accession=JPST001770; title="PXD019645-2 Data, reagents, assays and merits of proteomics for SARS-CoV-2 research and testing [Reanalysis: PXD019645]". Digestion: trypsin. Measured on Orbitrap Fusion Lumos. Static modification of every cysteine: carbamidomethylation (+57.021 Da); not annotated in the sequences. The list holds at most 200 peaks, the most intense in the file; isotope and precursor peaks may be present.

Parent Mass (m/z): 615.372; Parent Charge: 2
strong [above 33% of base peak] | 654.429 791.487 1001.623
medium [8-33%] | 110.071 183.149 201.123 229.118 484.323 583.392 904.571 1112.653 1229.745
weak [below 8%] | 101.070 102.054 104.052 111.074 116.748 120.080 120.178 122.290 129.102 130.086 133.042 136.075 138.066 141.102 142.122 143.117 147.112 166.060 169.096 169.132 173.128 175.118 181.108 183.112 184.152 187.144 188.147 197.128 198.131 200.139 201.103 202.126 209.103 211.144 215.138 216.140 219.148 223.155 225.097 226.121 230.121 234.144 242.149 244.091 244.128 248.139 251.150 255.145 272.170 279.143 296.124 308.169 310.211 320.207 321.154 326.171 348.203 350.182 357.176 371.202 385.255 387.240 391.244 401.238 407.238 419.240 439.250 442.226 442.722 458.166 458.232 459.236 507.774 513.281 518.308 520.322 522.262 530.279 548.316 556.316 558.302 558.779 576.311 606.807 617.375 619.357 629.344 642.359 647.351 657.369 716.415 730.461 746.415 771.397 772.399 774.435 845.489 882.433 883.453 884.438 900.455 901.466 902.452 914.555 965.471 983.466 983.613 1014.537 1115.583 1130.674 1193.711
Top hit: VEPIHAVVLPR
Probability correct: 0.99
Intensity explained: 77%
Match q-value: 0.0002
Neutral mass: 1228.729 Da
Order not fixed by the main ion series: none
Ion assignments:
175.118 y1
272.170 y2
385.255 y3
484.323 y4
583.392 y5
654.429 y6
791.487 y7
904.571 y8
1001.623 y9
1130.674 y10
229.118 b2
326.171 b3
439.250 b4
576.311 b5
647.351 b6
746.415 b7
845.489 b8
255.145 y2-NH3
1112.653 y10-H2O
558.302 b5-H2O
629.344 b6-H2O
201.123 a2
548.316 a5
619.357 a6
181.108 internal HA-CO
183.149 internal PI-CO
209.103 internal HA
211.144 internal PI
223.155 internal IH-CO
251.150 internal IH
308.169 internal HAV
310.211 internal VLP
348.203 internal PIH
407.238 internal HAVV
419.240 internal PIHA
518.308 internal PIHAV
617.375 internal PIHAVV
102.054 E immonium
110.071 H immonium
111.074 H immonium M+1
184.152 internal PI-CO M+1
202.126 a2 M+1
230.121 b2 M+1